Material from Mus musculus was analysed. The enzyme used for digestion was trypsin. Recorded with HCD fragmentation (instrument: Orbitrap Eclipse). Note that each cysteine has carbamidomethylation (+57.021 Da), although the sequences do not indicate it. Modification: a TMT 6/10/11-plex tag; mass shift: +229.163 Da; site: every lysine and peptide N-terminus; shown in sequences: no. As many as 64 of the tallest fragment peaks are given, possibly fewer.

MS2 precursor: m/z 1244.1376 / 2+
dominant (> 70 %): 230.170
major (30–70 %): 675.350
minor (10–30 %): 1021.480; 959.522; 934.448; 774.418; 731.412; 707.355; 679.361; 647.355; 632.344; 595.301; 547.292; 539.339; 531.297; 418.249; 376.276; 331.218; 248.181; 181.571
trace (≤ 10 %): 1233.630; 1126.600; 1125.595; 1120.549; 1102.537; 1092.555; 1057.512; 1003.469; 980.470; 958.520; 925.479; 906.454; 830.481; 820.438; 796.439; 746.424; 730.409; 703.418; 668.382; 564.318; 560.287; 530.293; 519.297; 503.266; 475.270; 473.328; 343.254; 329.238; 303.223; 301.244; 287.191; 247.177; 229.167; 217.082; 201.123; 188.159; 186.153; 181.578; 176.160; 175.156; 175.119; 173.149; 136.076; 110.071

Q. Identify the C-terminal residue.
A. K, that is, lysine.

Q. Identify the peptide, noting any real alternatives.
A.
1. TSEQVCSVLESLEQEYK [firm, 99%]

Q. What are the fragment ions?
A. y1+ = 376.276 | y2+ = 539.339 | y3+ = 668.382 | y4+ = 796.439 | y5+ = 925.479 | y7+ = 1125.595 | b1+ = 331.218 | b2+ = 418.249 | b3+ = 547.292 | b4+ = 675.350 | b5+ = 774.418 | b6+ = 934.448 | b7+ = 1021.480 | b8+ = 1120.549 | b9+ = 1233.630 | b7-H2O+ = 1003.469 | b8-H2O+ = 1102.537 | a1+ = 303.223 | a3+ = 519.297 | a4+ = 647.355 | a5+ = 746.424 | a6+ = 906.454 | a8+ = 1092.555 | Y immonium = 136.076 | cleaved tag = 230.170 | y7+ isotope = 1126.600

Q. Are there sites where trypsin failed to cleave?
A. Zero.

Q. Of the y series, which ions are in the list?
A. y1, y2, y3, y4, y5 and y7.